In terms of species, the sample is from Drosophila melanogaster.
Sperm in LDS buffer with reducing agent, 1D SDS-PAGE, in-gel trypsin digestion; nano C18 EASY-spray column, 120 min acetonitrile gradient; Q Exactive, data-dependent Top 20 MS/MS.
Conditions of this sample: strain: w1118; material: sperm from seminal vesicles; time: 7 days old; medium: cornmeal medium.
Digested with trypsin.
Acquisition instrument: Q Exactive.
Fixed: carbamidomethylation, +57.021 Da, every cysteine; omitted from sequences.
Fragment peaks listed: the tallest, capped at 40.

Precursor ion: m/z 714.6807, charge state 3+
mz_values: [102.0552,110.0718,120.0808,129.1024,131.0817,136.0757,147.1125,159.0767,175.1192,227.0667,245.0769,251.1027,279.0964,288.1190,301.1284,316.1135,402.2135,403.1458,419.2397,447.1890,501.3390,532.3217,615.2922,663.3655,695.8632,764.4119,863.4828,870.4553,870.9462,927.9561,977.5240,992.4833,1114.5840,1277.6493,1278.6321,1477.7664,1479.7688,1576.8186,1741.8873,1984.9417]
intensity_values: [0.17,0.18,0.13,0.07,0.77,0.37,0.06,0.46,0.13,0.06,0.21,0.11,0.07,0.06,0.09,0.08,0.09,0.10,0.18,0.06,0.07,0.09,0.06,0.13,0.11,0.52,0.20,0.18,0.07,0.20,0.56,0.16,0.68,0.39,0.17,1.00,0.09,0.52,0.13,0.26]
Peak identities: 175.1192 = y1 +R, 419.2397 = y3 +PF, 532.3217 = y4 +L, 663.3655 = y5 +M, 764.4119 = y6 +T, 863.4828 = y7 +V, 977.5240 = y8 +N, 1114.5840 = y9 +H, 1277.6493 = y10 +Y, 695.8632 = y11++ +I, 1477.7664 = y12 +S, 1576.8186 = y13 +V, 870.4553 = y14++ +Y, 927.9561 = y15++ +D, 992.4833 = y16++ +E, 159.0767 = b2 +SA, 288.1190 = b3 +E, 403.1458 = b4 +D, 402.2135 = y3-NH3, 131.0817 = a2, 227.0667 = internal ED-H2O, 245.0769 = internal ED, 251.1027 = internal DY-CO, 279.0964 = internal DY, 301.1284 = internal YH, 316.1135 = internal AED, 102.0552 = imm(E), 110.0718 = imm(H), 120.0808 = imm(F), 136.0757 = imm(Y)
Putative IDs:
#1 SAEDYVSIYHNVTMLPFR - 99%
PTMs: none
Formula: C97H144N24O29S
Error: -2.3 ppm
Matched intensity: 88%
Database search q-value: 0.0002
From protein: AT15718p (Pykl5, Q8MR79)
Residues: 557-574
Species: Drosophila melanogaster
Measured neutral mass: 2141.020 Da
Order not fixed by the main ion series: S1-A2, P16-F17